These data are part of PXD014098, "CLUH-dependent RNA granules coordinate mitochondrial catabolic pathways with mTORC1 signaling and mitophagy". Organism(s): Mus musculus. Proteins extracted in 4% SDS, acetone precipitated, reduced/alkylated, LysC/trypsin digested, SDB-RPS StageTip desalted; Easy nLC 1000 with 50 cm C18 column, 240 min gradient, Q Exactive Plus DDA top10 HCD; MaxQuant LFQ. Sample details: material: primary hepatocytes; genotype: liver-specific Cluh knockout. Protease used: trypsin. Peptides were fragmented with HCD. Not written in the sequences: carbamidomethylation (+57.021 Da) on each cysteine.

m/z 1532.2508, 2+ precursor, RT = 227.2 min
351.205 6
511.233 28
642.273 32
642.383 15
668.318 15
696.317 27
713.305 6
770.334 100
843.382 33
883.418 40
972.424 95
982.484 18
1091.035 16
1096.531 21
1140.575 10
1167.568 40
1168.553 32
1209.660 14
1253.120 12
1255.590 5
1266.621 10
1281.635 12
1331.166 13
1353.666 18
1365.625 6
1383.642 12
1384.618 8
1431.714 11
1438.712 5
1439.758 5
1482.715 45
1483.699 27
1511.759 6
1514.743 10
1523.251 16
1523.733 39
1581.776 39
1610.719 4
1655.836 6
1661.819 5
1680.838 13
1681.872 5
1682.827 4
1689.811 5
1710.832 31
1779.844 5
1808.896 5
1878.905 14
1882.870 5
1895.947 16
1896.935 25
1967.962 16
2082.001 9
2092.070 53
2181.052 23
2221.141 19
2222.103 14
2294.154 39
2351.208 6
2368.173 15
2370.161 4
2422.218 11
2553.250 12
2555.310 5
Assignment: AMAEVGHFEPVSQVVESVANVIGAMCFGK
Probability: 90%
Molecular formula: C134H211N35O41S3
Calculated monoisotopic mass: 3062.4664 Da
Bond coverage: 22 of 28
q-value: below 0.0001
Source protein: Cytochrome P450 1A2 (Cyp1a2, P00186)
Species: Mus musculus
Order not shown by the fragments: A1-E4, P10-V11, F27-K29
Fragment matches:
351.205 6 y3
511.233 28 y4
642.273 32 y5
642.383 15 unknown
668.318 15 a7
696.317 27 b7
713.305 6 y6
770.334 100 y7
843.382 33 b8
883.418 40 y8
972.424 95 b9
982.484 18 y9
1091.035 16 b21^2
1096.531 21 y10
1140.575 10 unknown
1167.568 40 y11
1168.553 32 b11
1209.660 14 unknown
1253.120 12 y23^2
1255.590 5 b12
1266.621 10 y12
1281.635 12 y24^2
1331.166 13 y25^2
1353.666 18 y13
1365.625 6 b13-H2O
1383.642 12 b13
1384.618 8 unknown
1431.714 11 unknown
1438.712 5 unknown
1439.758 5 unknown
1482.715 45 b14
1483.699 27 unknown
1511.759 6 unknown
1514.743 10 unknown
1523.251 16 prec-H2O^2
1523.733 39 prec-NH3^2
1581.776 39 b15
1610.719 4 unknown
1655.836 6 unknown
1661.819 5 unknown
1680.838 13 y16
1681.872 5 unknown
1682.827 4 a16
1689.811 5 unknown
1710.832 31 b16
1779.844 5 b17-H2O
1808.896 5 y17
1878.905 14 b18-H2O
1882.870 5 unknown
1895.947 16 y18
1896.935 25 b18
1967.962 16 b19
2082.001 9 b20
2092.070 53 y20
2181.052 23 b21
2221.141 19 y21
2222.103 14 unknown
2294.154 39 b22
2351.208 6 b23
2368.173 15 y22
2370.161 4 unknown
2422.218 11 b24
2553.250 12 b25
2555.310 5 unknown